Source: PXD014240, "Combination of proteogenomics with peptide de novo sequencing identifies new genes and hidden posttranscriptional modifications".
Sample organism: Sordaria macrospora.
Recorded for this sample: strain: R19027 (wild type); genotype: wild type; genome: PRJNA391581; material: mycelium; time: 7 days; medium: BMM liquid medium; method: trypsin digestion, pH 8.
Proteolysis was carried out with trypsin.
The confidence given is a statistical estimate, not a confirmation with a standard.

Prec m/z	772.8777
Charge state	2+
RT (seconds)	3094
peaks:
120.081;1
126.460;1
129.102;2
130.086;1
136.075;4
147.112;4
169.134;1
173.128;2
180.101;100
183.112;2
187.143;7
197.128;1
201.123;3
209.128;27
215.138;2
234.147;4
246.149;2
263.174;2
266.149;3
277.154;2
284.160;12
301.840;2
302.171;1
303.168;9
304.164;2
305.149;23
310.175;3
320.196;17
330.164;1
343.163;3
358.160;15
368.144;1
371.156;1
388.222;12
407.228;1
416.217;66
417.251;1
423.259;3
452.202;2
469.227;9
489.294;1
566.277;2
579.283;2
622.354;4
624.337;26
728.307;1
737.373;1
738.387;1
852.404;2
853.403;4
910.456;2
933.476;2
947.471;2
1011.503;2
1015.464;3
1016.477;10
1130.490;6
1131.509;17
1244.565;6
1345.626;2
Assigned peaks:
* 147.112 = y1 +K
* 310.175 = y2 +Y
* 423.259 = y3 +L
* 622.354 = y5 +AQ
* 737.373 = y6 +D
* 852.404 = y7 +D
* 1015.464 = y8 +Y
* 1130.490 = y9 +D
* 201.123 = b2 +LS
* 302.171 = b3 +T
* 129.102 = y1-H2O
* 130.086 = y1-NH3
* 183.112 = b2-H2O
* 284.160 = b3-H2O
* 173.128 = a2
* 136.075 = Y immonium
Likeliest peptide: LSTLDYDDAQLYK (confidence 0.90)
Modified residues: none
Calculated monoisotopic mass: 1543.7406 Da
Bonds covered: 10 of 12
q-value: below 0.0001
Protein match: Extracellular mutant protein 11 C-terminal domain-containing protein (SMACR_09271, A0A8S8ZDJ9)
Protein positions: 601-613
Protein's organism: Sordaria macrospora
Residues whose order the peaks leave open: L1-S2, A9-Q10